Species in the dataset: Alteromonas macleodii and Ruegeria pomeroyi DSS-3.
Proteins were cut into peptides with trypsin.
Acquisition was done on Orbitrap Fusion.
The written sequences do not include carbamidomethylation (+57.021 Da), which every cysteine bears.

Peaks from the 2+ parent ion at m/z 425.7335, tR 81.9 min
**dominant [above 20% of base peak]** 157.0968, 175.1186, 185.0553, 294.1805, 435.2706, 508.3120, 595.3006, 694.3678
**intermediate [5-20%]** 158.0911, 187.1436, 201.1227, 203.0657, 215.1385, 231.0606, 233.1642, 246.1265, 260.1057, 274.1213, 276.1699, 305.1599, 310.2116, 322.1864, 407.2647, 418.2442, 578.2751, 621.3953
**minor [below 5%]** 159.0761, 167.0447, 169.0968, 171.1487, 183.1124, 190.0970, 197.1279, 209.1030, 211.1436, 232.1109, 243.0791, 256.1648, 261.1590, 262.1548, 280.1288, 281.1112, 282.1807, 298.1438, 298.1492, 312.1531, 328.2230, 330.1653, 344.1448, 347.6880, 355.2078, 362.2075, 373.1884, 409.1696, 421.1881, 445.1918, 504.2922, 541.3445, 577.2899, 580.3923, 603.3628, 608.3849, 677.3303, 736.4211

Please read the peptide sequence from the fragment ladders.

With m/z 425.7335 and charge 2+, the precursor has a neutral mass of 849.452 Da.

With water plus a proton (19.018) as the starting point, the y ladder from the C-terminus reads:
y1 175.1186: +156.1008 = R
y2 322.1864: +147.0678 = F
y3 435.2706: +113.0842 = L/I
y4 595.3006: +160.0300 = C(+57.02)
y5 694.3678: +99.0672 = V
The gap from the last y ion to the whole peptide (MH+) is 156.09, which corresponds to a gap that could be R, or G + V

With a proton (1.007) as the starting point, the b ladder from the N-terminus reads:
b 157.0968: +156.0895 = a gap that could be R, or G + V
b 256.1648: +99.0680 = V

So far the sequence reads (156.0895 Da)VCLFR, with masses in place of the unread parts. L = Leu or Ile.

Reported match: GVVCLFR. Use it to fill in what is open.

Gap 156.0895 -> GV (156.090)
The whole peptide comes to 849.453 Da, against 849.452 measured.

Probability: 99%
Marked peaks: 175.1186 [y(1)], 322.1864 [y(2)], 435.2706 [y(3)], 595.3006 [y(4)], 694.3678 [y(5)], 347.6880 [y(5) 2+], 157.0968 [b(2)], 256.1648 [b(3)], 158.0911 [y(1)-NH3], 305.1599 [y(2)-NH3], 418.2442 [y(3)-NH3], 577.2899 [y(4)-H2O], 578.2751 [y(4)-NH3], 232.1109 [int. VC-CO], 233.1642 [int. LF-CO], 246.1265 [int. CL-CO], 260.1057 [int. VC], 261.1590 [int. LF], 274.1213 [int. CL], 373.1884 [int. VCL], 421.1881 [int. CLF]